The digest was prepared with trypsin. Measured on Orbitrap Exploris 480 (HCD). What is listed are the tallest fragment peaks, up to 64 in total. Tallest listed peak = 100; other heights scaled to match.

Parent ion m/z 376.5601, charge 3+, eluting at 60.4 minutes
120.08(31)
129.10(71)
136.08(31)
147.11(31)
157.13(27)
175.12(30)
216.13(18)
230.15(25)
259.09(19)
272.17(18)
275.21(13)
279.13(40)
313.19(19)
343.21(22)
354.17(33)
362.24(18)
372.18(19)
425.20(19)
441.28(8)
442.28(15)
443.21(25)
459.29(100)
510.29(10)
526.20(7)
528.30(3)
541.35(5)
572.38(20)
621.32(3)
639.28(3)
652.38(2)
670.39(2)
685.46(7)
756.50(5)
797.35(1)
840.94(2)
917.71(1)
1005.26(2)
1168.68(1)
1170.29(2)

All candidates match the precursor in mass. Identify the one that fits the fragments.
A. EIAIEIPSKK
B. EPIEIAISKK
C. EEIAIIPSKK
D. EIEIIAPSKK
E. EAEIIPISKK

Option C. Matched ions (b and y): 6 for A, 3 for B, 11 for C, 7 for D and 6 for E.

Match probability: 99%
Fragment ions: y1 (147.11), y2 (275.21), y3 (362.24), y4 (459.29), y4^2+ (230.15), y5 (572.38), y6 (685.46), y7 (756.50), b2 (259.09), b3 (372.18), b4 (443.21), y1-H2O (129.10), y4-H2O (441.28), b3-H2O (354.17), b4-H2O (425.20), internal-SK (216.13), internal-PSK (313.19)